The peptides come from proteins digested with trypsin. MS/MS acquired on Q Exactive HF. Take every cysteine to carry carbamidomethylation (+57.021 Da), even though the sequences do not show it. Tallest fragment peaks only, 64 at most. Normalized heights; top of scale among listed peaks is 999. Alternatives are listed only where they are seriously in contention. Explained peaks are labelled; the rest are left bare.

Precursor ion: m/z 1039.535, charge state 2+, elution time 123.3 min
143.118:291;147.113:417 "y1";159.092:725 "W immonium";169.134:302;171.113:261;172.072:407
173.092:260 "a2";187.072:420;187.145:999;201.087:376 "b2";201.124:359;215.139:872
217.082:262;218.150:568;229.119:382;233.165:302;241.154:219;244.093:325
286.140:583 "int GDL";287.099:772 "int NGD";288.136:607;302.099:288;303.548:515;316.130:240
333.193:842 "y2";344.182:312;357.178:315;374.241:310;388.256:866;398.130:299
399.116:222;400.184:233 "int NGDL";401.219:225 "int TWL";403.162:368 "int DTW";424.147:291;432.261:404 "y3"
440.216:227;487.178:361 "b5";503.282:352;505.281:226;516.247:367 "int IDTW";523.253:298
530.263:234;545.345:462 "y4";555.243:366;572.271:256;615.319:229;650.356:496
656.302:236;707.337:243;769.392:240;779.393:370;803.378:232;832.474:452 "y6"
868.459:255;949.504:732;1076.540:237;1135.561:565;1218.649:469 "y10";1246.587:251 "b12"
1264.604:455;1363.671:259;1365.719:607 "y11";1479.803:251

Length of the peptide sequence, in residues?
18 residues in total.

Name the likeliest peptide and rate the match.
AENGDLLFGTIDTWLVWK - 0.99

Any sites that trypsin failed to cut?
No missed sites.

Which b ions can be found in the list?
b2, b5 and b12.

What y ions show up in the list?
y1, y2, y3, y4, y6, y10 and y11.

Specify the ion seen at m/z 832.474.
mz=832.474; ion=y6; description=the last 6 residues (TWLVWK), charge 1+